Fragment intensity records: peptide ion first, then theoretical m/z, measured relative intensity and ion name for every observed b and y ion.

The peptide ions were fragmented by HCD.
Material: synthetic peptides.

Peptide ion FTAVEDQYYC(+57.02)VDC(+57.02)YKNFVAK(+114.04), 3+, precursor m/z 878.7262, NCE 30
249.123 26 b2
261.156 79 y1
320.160 18 b3
332.193 100 y2
419.229 10 b4
431.261 13 y3
548.271 4 b5
578.330 6 y4
629.798 2 y9(2+)
663.298 3 b6
692.373 3 y5
759.347 4 y11(2+)
791.357 4 b7
820.468 13 y6
840.879 4 y12(2+)
922.411 4 y13(2+)
954.420 6 b8
983.531 7 y7
986.440 3 y14(2+)
1043.953 3 y15(2+)
1108.475 7 y16(2+)
1143.562 12 y8
1193.528 4 y18(2+)
1258.589 18 y9
1357.657 9 y10
1517.688 12 y11
1843.814 2 y13

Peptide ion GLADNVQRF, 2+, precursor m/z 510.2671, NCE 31
166.086 8 y1
171.113 52 b2
242.150 12 b3
322.187 22 y2
332.182 4 y5(2+)
357.177 6 b4
425.214 5 y7(2+)
450.246 48 y3
549.314 24 y4
570.288 4 b6
663.357 44 y5
778.384 57 y6
849.421 100 y7

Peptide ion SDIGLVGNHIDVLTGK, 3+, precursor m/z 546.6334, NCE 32
147.113 7 y1
203.066 25 b2
204.134 20 y2
305.182 19 y3
316.150 5 b3
373.172 7 b4
418.266 8 y4
441.756 7 y8(2+)
486.256 4 b5
498.777 5 y9(2+)
517.334 9 y5
527.288 30 y10(2+)
561.283 1 b11(2+)
576.822 56 y11(2+)
632.361 12 y6
633.364 19 y12(2+)
661.875 100 y13(2+)
718.417 24 y14(2+)
745.445 13 y7
775.930 2 y15(2+)
882.504 8 y8
996.547 4 y9
1053.569 19 y10
1152.637 4 y11

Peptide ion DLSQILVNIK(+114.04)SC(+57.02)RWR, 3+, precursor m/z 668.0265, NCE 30
175.119 2 y1
229.118 22 b2
316.150 5 b3
339.169 1 y4(2+)
444.209 5 b4
503.754 1 y6(2+)
557.293 8 b5
560.296 1 y7(2+)
617.317 13 y8(2+)
666.851 31 y9(2+)
723.393 86 y10(2+)
779.935 78 y11(2+)
843.965 36 y12(2+)
887.481 100 y13(2+)

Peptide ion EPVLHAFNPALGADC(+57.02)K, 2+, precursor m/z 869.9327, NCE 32
147.113 19 y1
227.103 10 b2
307.143 100 y2
326.171 16 b3
422.170 33 y3
439.255 11 b4
493.208 14 y4
550.229 78 y5
576.314 16 b5
647.351 24 b6
650.809 33 y12(2+)
663.313 40 y6
707.351 15 y13(2+)
734.350 8 y7
794.420 9 b7
805.411 14 y15(2+)
831.403 86 y8
908.462 17 b8
945.446 29 y9
1076.552 12 b10
1092.514 55 y10
1163.551 62 y11
1189.636 4 b11
1300.610 47 y12
1413.694 14 y13
1432.722 4 b14

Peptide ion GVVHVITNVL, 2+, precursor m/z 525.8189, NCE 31
132.102 41 y1
231.170 15 y2
393.224 20 b4
492.293 42 b5
605.377 37 b6
706.425 28 b7
820.468 100 b8
919.536 24 b9

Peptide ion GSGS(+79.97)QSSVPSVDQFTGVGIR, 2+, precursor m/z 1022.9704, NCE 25
175.119 2 y1
345.224 6 y3
501.314 3 y5
602.362 4 y6
671.203 1 b7
749.430 3 y7
770.272 8 b8
838.934 2 y16(2+)
877.489 3 y8
950.944 1 y18(2+)
992.516 9 y9
1091.584 2 y10
1168.452 1 b12
1178.616 2 y11
1275.669 100 y12
1374.738 7 y13
1461.770 3 y14
1548.802 3 y15

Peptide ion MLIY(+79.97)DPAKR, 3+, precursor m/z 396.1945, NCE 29
175.119 19 y1
236.156 24 y4(2+)
245.132 7 b2
293.669 2 y5(2+)
303.214 7 y2
374.251 9 y3
415.184 22 y6(2+)
471.304 100 y4
471.726 51 y7(2+)
528.268 9 y8(2+)
586.331 21 y5
829.360 54 y6
942.444 6 y7

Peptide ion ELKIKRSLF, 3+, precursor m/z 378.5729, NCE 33
166.086 100 y1
325.703 2 y5(2+)
382.245 12 y6(2+)
428.274 12 b7(2+)
446.292 21 y7(2+)
484.816 27 b8(2+)
502.834 7 y8(2+)
522.303 23 y4
650.398 41 y5
763.482 33 y6
891.577 2 y7

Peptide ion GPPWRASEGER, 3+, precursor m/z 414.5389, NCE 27
155.081 6 b2
175.119 2 y1
361.183 2 y3
495.741 6 y8(2+)
544.268 100 y9(2+)
648.295 1 y6